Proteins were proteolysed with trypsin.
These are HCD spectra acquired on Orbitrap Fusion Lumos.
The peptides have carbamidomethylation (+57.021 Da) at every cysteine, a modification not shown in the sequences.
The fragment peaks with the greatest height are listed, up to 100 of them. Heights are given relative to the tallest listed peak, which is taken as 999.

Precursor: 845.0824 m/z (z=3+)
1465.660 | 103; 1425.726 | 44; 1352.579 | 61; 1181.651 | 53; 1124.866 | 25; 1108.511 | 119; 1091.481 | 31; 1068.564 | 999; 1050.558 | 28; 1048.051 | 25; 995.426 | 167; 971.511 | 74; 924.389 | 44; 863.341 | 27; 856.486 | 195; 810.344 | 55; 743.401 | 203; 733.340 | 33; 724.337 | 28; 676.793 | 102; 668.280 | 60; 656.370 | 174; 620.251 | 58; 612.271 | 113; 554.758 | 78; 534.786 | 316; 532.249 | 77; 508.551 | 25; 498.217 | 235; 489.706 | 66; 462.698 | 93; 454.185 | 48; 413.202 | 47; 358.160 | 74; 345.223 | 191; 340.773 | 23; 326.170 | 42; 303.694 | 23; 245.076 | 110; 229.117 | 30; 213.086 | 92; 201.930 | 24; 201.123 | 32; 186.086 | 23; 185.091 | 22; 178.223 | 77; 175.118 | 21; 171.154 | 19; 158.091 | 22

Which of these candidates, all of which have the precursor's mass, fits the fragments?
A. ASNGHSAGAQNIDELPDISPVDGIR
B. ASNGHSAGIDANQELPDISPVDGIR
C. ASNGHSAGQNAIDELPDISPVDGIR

Best fit: C

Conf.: confident
Explained peaks:
ion	m/z
y1	175.118
y3	345.223
y6	656.370
y7	743.401
y8	856.486
y9	971.511
y10	1068.564
y10^2	534.786
y11	1181.651
y13	1425.726
b9	810.344
b10	924.389
b10^2	462.698
b11	995.426
b11^2	498.217
b12	1108.511
b12^2	554.758
b13^2	612.271
b14	1352.579
b14^2	676.793
b15	1465.660
b15^2	733.340
y1-NH3	158.091
y10-H2O	1050.558
b10-NH3^2	454.185
b11-NH3^2	489.706
b12-NH3	1091.481
b14-NH3^2	668.280
int SP	185.091
int GQ	186.086
int IS	201.123
int PD	213.086
int ID	229.117
int DE	245.076
int LPD	326.170
int IDE	358.160
int PDIS	413.202